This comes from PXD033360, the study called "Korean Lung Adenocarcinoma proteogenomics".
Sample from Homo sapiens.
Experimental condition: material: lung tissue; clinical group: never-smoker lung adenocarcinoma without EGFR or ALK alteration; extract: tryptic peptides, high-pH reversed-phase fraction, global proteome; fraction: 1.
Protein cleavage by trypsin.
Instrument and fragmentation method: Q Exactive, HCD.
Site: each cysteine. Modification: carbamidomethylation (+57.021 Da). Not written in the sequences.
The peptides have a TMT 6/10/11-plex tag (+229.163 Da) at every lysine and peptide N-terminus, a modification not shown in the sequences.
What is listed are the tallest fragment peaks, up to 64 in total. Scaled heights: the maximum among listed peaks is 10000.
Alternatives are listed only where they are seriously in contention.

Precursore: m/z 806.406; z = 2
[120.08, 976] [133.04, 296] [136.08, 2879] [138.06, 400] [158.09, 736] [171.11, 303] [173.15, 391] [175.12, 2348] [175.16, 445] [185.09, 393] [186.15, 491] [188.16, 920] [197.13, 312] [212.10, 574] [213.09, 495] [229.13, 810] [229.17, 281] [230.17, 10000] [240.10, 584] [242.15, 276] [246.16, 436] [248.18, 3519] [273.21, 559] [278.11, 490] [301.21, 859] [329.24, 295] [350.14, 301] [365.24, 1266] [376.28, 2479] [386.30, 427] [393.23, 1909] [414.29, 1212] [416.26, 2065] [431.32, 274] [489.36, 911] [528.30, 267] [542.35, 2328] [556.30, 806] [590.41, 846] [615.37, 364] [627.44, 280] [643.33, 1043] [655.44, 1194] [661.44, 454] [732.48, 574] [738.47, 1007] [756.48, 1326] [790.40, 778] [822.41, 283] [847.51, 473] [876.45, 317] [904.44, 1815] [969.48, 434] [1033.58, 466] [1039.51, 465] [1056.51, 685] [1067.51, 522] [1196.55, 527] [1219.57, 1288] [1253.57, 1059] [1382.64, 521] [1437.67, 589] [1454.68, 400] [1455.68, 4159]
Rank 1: YYSFNYEGIAR
Estimated confidence: 99%
Other candidates: none in contention
Modifications: only the fixed ones; Formula: C73[13C]4H107N16[15N]O21; Calculated monoisotopic mass: 1610.7932 Da; Matched intensity: 52%; Cleavages seen: 10 of 10; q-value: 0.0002; Observed mass: 1610.797 Da; Order not fixed by the main ion series: none
Peak identities: {"175.12": "y1 +R", "246.16": "y2 +A", "416.26": "y4 +GI", "822.41": "y7 +NYE", "969.48": "y8 +F", "1056.51": "y9 +S", "1219.57": "y10 +Y", "393.23": "b1 +Y", "556.30": "b2 +Y", "643.33": "b3 +S", "790.40": "b4 +F", "904.44": "b5 +N", "1067.51": "b6 +Y", "1196.55": "b7 +E", "1253.57": "b8 +G", "158.09": "y1-NH3", "229.13": "y2-NH3", "365.24": "a1", "528.30": "a2", "876.45": "a5", "1039.51": "a6", "242.15": "int(GIA)", "350.14": "int(YEG)", "120.08": "imm F", "136.08": "imm Y", "230.17": "intact tag"}